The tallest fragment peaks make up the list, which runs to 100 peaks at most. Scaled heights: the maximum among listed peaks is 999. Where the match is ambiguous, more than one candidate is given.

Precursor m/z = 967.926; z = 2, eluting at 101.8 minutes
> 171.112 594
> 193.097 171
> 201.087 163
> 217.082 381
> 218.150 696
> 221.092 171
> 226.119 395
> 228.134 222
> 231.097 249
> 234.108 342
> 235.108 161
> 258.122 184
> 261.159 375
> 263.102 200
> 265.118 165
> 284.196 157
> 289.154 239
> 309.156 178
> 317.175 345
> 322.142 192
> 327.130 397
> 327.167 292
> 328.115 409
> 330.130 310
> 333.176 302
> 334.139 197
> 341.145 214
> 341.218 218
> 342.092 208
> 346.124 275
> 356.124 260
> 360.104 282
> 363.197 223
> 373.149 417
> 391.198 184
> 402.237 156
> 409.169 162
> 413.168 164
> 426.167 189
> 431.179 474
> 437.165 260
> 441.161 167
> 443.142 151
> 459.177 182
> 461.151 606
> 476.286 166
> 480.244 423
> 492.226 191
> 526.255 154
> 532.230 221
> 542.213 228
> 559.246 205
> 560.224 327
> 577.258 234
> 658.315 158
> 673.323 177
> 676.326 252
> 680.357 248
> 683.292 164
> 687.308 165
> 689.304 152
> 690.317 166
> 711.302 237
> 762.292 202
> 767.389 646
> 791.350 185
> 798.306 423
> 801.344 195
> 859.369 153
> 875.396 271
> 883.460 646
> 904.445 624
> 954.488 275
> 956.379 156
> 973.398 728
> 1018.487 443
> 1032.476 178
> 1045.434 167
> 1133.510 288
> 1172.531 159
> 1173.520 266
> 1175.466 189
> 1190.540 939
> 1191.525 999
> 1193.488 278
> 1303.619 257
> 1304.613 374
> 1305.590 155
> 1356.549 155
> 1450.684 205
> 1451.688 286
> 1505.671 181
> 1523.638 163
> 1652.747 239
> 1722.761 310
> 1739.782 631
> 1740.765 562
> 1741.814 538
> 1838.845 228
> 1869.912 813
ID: WADFYDPQTSYVVENT
Estimated confidence: very likely, 90%
Formula: C89H119N19O30
Calculated monoisotopic mass: 1933.8370 Da
Share of listed intensity explained: 8%
Cleavages seen: 4 of 15
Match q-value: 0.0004
Measured neutral mass: 1933.837 Da
Fragment matches:
* 798.31 = b6
* 373.15 = b3
* 217.08 = y2-NH3
* 234.11 = y2
* 1193.49 = b10-H2O
* 346.12 = y3-NH3
* 258.12 = b2
* 1356.55 = b11-H2O
Likely also present: GILGYTEDDVVSSDFIGDNHSSIFDAK, 3+, precursor 967.79. Ions: b2 171.11, y2 218.15, b3 284.20, y3 333.18, b4 341.22, y4 480.24, y6 680.36, y7 767.39, y8 904.45, y9 1018.49, y11 1190.54, y12 1303.62, y13 1450.68, y15 1652.75, y16 1739.78, y17 1838.85

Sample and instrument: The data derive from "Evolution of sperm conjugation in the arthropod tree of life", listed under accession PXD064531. Sample details: organism: Cuerna striata; material: spermatostyles (pooled from several males); extract: SDS-PAGE gel slice, in-gel tryptic digest; fraction: gel slice 3. enzyme=trypsin. MS used: Orbitrap Fusion Lumos.